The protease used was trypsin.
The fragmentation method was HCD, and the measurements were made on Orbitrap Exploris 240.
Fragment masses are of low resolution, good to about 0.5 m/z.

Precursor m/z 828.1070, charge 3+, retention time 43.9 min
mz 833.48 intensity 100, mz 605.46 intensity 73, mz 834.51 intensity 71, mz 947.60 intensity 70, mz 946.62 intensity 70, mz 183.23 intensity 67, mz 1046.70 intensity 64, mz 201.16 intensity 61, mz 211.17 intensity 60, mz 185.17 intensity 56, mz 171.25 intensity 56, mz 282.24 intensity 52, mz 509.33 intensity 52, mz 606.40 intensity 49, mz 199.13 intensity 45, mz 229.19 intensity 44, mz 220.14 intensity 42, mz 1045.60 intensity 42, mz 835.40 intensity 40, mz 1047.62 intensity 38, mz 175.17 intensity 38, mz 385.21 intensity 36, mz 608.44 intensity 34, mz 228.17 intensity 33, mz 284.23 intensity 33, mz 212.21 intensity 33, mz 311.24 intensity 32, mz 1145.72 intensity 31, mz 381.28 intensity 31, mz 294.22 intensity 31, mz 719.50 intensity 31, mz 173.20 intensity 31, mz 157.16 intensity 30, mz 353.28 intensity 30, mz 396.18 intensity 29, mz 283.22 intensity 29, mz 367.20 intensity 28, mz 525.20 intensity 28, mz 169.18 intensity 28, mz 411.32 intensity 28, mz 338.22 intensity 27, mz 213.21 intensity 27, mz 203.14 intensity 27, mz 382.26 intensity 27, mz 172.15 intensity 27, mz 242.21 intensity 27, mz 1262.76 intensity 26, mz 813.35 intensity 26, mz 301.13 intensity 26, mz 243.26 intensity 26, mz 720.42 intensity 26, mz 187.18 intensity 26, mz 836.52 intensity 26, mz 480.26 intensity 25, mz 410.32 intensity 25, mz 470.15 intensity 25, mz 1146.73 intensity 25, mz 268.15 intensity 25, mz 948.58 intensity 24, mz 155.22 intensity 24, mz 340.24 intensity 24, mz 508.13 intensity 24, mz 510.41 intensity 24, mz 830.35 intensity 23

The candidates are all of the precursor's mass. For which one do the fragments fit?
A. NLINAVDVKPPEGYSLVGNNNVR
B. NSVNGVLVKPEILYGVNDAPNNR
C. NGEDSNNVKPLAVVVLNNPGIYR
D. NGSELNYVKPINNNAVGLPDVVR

C, peptide NGEDSNNVKPLAVVVLNNPGIYR.

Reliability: 0.99
Interpreted peaks:
157.16	y1-H2O+
175.17	y1+
301.13	b3+
338.22	y2+
605.46	y5+
719.50	y6+ or b14++
813.35	b8-NH3+
830.35	b8+
833.48	y7+
946.62	y8+
1045.60	y9+